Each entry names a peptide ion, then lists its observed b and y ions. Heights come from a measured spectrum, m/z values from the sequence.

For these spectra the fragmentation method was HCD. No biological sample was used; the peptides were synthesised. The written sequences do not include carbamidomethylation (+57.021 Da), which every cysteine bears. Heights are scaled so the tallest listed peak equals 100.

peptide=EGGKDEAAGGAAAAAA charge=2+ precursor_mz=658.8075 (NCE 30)
<pre>
161.092:20 <y_2+>
232.129:8 <y_3+>
303.166:4 <y_4+>
374.203:2 <y_5+>
436.691:16 <b_10++>
472.209:71 <b_11++>
487.215:4 <b_5+>
507.728:100 <b_12++>
543.247:56 <b_13++>
578.765:14 <b_14++>
614.284:1 <b_15++>
616.257:3 <b_6+>
630.321:2 <y_9+>
687.294:8 <b_7+>
758.332:12 <b_8+>
815.353:3 <b_9+>
872.374:7 <b_10+>
943.412:15 <b_11+>
1014.449:11 <b_12+>
1085.486:11 <b_13+>
1156.523:6 <b_14+>
</pre>

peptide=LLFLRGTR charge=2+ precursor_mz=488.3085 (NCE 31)
<pre>
175.119:97 <y_1+>
227.175:100 <b_2+>
276.167:6 <y_2+>
301.690:9 <y_5++>
333.188:57 <y_3+>
374.244:40 <b_3+>
375.224:49 <y_6++>
431.767:34 <y_7++>
602.373:9 <y_5+>
643.429:20 <b_5+>
749.442:29 <y_6+>
801.498:29 <b_7+>
</pre>

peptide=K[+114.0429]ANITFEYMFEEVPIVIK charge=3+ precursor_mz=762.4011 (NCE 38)
<pre>
147.113:20 <y_1+>
260.197:20 <y_2+>
285.205:4 <y_5++>
314.182:10 <b_2+>
359.265:29 <y_3+>
428.225:13 <b_3+>
541.309:14 <b_4+>
569.402:100 <y_5+>
642.357:19 <b_5+>
668.471:22 <y_6+>
789.425:18 <b_6+>
797.513:26 <y_7+>
918.468:45 <b_7+>
926.556:31 <y_8+>
1073.624:27 <y_9+>
1081.531:27 <b_8+>
1204.665:6 <y_10+>
1212.572:11 <b_9+>
</pre>

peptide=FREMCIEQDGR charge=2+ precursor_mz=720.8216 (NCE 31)
<pre>
175.119:4 <y_1+>
232.140:100 <y_2+>
304.177:4 <b_2+>
475.226:13 <y_4+>
604.269:9 <y_5+>
717.353:9 <y_6+>
837.375:9 <b_6+>
877.383:9 <y_7+>
966.417:17 <b_7+>
1008.424:9 <y_8+>
1137.466:17 <y_9+>
1209.503:61 <b_9+>
</pre>

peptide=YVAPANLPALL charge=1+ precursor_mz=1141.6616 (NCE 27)
<pre>
245.186:6 <y_2+>
263.139:2 <b_2+>
334.176:4 <b_3+>
413.276:57 <y_4+>
431.229:2 <b_4+>
502.266:5 <b_5+>
526.360:16 <y_5+>
616.309:10 <b_6+>
640.403:2 <y_6+>
729.393:100 <b_7+>
808.493:60 <y_8+>
826.446:5 <b_8+>
879.530:26 <y_9+>
897.483:11 <b_9+>
1010.567:21 <b_10+>
</pre>

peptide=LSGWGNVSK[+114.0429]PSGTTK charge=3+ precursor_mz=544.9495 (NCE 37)
<pre>
147.113:9 <y_1+>
201.123:10 <b_2+>
248.160:6 <y_2+>
258.145:2 <b_3+>
295.661:3 <y_6++>
349.208:2 <y_3+>
406.230:8 <y_4+>
460.246:1 <y_8++>
493.262:12 <y_5+>
501.246:1 <b_5+>
509.780:2 <y_9++>
590.314:100 <y_6+>
595.312:2 <y_11++>
615.289:2 <b_6+>
714.357:2 <b_7+>
832.452:11 <y_7+>
919.484:28 <y_8+>
1018.553:8 <y_9+>
1132.596:5 <y_10+>
1189.617:9 <y_11+>
</pre>

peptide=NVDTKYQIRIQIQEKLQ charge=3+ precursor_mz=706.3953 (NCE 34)
<pre>
147.076:100 <y_1+>
214.119:46 <b_2+>
260.160:39 <y_2+>
329.146:15 <b_3+>
388.255:18 <y_3+>
430.193:7 <b_4+>
517.298:7 <y_4+>
558.288:5 <b_5+>
578.346:4 <y_9++>
616.343:3 <b_10++>
634.888:5 <y_10++>
645.357:4 <y_5+>
680.373:11 <b_11++>
698.917:19 <y_11++>
721.352:6 <b_6+>
736.915:4 <b_12++>
780.449:24 <y_12++>
800.944:6 <b_13++>
844.496:9 <y_13++>
865.465:14 <b_14++>
886.499:10 <y_7+>
895.020:8 <y_14++>
929.513:10 <b_15++>
952.534:13 <y_15++>
962.494:4 <b_8+>
1359.738:4 <b_11+>
1396.827:3 <y_11+>
1559.890:4 <y_12+>
</pre>

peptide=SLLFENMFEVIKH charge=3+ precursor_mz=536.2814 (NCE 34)
<pre>
156.077:100 <y_1+>
201.123:94 <b_2+>
284.172:38 <y_2+>
313.187:2 <y_5++>
314.207:12 <b_3+>
386.721:3 <y_6++>
397.256:24 <y_3+>
452.241:3 <y_7++>
461.276:3 <b_4+>
496.324:19 <y_4+>
509.263:11 <y_8++>
573.784:17 <y_9++>
625.367:23 <y_5+>
647.318:33 <y_10++>
703.860:15 <y_11++>
704.361:14 <b_6+>
772.435:34 <y_6+>
835.402:2 <b_7+>
903.476:14 <y_7+>
1017.519:21 <y_8+>
1146.561:19 <y_9+>
1293.630:3 <y_10+>
</pre>

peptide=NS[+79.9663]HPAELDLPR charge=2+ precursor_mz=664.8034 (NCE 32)
<pre>
175.119:4 <y_1+>
272.172:5 <y_2+>
385.256:23 <y_3+>
455.753:7 <y_8++>
500.283:3 <y_4+>
524.283:5 <y_9++>
613.367:7 <y_5+>
742.409:5 <y_6+>
813.446:8 <y_7+>
910.499:100 <y_8+>
</pre>

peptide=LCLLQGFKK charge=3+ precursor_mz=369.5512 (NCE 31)
<pre>
147.113:22 <y_1+>
274.122:100 <b_2+>
275.208:35 <y_2+>
360.724:8 <y_6++>
387.206:53 <b_3+>
417.266:3 <y_7++>
422.276:14 <y_3+>
479.298:59 <y_4+>
497.281:8 <y_8++>
500.290:3 <b_4+>
607.356:42 <y_5+>
720.440:89 <y_6+>
833.524:10 <y_7+>
</pre>

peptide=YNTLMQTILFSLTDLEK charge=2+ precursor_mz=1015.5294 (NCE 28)
<pre>
147.113:4 <y_1+>
276.155:6 <y_2+>
278.114:49 <b_2+>
379.161:57 <b_3+>
389.239:14 <y_3+>
492.245:18 <b_4+>
504.266:14 <y_4+>
605.314:24 <y_5+>
623.286:14 <b_5+>
718.398:18 <y_6+>
751.344:12 <b_6+>
805.430:65 <y_7+>
952.499:78 <y_8+>
965.476:4 <b_8+>
1065.583:100 <y_9+>
1178.667:49 <y_10+>
1279.714:67 <y_11+>
1407.773:59 <y_12+>
1538.813:47 <y_13+>
1651.897:8 <y_14+>
</pre>

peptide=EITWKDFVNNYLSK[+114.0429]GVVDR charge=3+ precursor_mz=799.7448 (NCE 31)
<pre>
175.119:22 <y_1+>
243.134:16 <b_2+>
290.146:10 <y_2+>
344.182:7 <b_3+>
389.214:20 <y_3+>
394.225:5 <y_6++>
437.741:15 <y_7++>
488.283:6 <y_4+>
494.283:8 <y_8++>
545.304:62 <y_5+>
567.285:5 <b_9++>
575.814:5 <y_9++>
624.306:16 <b_10++>
632.836:4 <y_10++>
689.857:3 <y_11++>
705.838:9 <b_11++>
739.392:2 <y_12++>
773.383:6 <b_6+>
787.442:26 <y_6+>
870.439:5 <y_14++>
874.474:100 <y_7+>
920.451:7 <b_7+>
926.965:3 <b_14++>
934.487:13 <y_15++>
987.558:55 <y_8+>
1019.520:10 <b_8+>
1027.526:7 <y_16++>
1078.050:12 <y_17++>
1133.563:8 <b_9+>
1134.592:5 <y_18++>
1150.621:11 <y_9+>
1247.605:13 <b_10+>
1264.664:5 <y_10+>
1378.707:6 <y_11+>
1410.669:3 <b_11+>
</pre>

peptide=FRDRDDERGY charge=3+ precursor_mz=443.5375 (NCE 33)
<pre>
182.081:23 <y_1+>
239.103:9 <y_2+>
288.156:19 <b_4++>
304.177:13 <b_2+>
345.670:43 <b_5++>
395.204:20 <y_3+>
403.183:100 <b_6++>
419.204:20 <b_3+>
455.704:35 <y_7++>
467.704:19 <b_7++>
513.218:38 <y_8++>
524.246:87 <y_4+>
639.273:25 <y_5+>
754.300:22 <y_6+>
</pre>